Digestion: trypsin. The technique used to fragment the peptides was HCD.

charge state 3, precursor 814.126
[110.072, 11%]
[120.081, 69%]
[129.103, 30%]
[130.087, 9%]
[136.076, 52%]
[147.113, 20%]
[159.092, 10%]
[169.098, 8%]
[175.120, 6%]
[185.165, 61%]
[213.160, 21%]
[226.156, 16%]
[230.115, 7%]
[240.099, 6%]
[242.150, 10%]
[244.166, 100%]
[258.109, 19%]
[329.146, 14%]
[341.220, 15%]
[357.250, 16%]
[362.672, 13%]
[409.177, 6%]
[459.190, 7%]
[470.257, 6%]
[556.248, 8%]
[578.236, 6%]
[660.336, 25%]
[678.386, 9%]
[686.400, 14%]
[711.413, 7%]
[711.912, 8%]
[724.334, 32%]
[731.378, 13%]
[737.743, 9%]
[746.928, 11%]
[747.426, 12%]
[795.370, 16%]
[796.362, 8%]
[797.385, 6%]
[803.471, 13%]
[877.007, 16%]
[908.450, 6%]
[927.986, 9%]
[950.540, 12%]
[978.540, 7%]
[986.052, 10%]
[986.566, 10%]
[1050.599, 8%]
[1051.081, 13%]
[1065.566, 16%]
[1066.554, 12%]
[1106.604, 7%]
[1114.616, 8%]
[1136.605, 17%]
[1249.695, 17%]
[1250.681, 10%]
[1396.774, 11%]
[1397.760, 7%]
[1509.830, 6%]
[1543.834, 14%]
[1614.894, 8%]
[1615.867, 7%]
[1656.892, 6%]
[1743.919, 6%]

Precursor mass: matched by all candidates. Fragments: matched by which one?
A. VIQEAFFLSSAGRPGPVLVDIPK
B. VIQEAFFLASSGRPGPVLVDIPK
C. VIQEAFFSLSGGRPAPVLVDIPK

Answer: B
b and y ion matches: 12 for A, 14 for B and 11 for C.

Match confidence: 0.99
Explained peaks: 120.081 imm. F | 129.103 y1-H2O | 130.087 y1-NH3 | 147.113 y1 | 185.165 a2 | 213.160 b2 | 226.156 y2-H2O | 230.115 int QE-CO | 240.099 int QE-H2O | 242.150 int IQ | 244.166 y2 | 258.109 int QE | 329.146 int QEA | 341.220 b3 | 357.250 y3 | 470.257 b4 | 711.413 y14++ | 711.912 y14++ iso1 | 746.928 y15++ | 747.426 y15++ iso1 | 803.471 y16++ | 877.007 y17++ | 950.540 y18++ | 986.052 y19++ | 1106.604 b10 | 1114.616 y21++